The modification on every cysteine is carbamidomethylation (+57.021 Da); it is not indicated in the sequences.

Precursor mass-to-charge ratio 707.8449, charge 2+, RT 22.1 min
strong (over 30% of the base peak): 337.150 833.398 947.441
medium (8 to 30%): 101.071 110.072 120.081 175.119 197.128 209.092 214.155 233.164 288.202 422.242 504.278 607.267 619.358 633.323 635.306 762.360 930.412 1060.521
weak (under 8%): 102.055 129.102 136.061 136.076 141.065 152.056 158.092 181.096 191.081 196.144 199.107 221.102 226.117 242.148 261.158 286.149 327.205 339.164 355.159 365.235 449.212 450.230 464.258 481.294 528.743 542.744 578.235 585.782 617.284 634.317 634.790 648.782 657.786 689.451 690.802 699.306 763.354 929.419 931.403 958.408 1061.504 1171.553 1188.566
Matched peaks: 175.12 = y1 +R, 288.20 = y2 +I, 504.28 = y4 +SE, 633.32 = y5 +E, 762.36 = y6 +E, 833.40 = y7 +A, 947.44 = y8 +N, 1060.52 = y9 +I, 1188.57 = y10 +Q, 355.16 = b3 +EPQ, 158.09 = y1-NH3, 929.42 = y8-H2O, 930.41 = y8-NH3, 1171.55 = y10-NH3, 585.78 = y10-H2O++, 634.32 = y11-H2O++, 209.09 = b2-H2O, 337.15 = b3-H2O, 450.23 = b4-H2O, 635.31 = b6-H2O, 102.06 = a1, 199.11 = a2, 214.16 = int QI-CO, 226.12 = int PQ, 242.15 = int QI, 101.07 = immonium Q
Sequence: EPQINAEESEIR (confidence 99%)
Modified residues: none | Calculated monoisotopic mass: 1413.6736 Da | Mass error: +1.2 ppm | Share of listed intensity explained: 64% | Bond coverage: 9 of 11 | Precursor neutral mass: 1413.675 Da | Order not shown by the fragments: E1-P2, S9-E10

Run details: Sample organism: Homo sapiens. Experimental condition: run type: fraction series; strain: Hep3B; material: cells; health: hepatocellular carcinoma; method: Q Exactive, data-dependent LC-MS/MS; fraction: fraction 13. Fragmentation method: HCD.